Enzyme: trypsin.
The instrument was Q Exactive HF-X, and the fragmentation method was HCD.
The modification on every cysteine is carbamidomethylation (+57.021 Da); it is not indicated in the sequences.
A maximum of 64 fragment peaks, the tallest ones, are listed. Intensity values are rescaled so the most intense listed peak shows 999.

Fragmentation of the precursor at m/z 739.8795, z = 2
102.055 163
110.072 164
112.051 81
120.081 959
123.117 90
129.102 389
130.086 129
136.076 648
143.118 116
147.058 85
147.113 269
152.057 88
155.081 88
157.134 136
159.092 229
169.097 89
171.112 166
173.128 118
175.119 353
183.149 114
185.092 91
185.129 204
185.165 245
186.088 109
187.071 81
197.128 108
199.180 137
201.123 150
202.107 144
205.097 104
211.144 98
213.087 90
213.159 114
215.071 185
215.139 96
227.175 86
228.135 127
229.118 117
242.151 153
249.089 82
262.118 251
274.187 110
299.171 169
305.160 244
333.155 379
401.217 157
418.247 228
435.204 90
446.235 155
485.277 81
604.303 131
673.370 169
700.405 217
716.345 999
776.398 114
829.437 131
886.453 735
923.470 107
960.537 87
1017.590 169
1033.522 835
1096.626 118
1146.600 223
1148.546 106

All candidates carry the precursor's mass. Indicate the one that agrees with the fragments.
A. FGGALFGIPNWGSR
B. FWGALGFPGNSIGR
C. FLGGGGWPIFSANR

Selected: A, FGGALFGIPNWGSR. Match counts for b and y ions: 10 for A, 1 for B and 1 for C.

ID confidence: very strong
Assigned peaks: immonium F at 120.081 | int GI-CO at 143.118 | int AL-CO at 157.134 | immonium W at 159.092 | int GI at 171.112 | y1 at 175.119 | int IP-CO at 183.149 | int AL at 185.129 | int GGA at 186.088 | b2 at 205.097 | int IP at 211.144 | int GAL at 242.151 | b3 at 262.118 | int GGAL at 299.171 | a4 at 305.160 | b4 at 333.155 | a5 at 418.247 | b5 at 446.235 | y6 at 716.345 | y7 at 829.437 | y8 at 886.453 | y9 at 1033.522 | y10 at 1146.600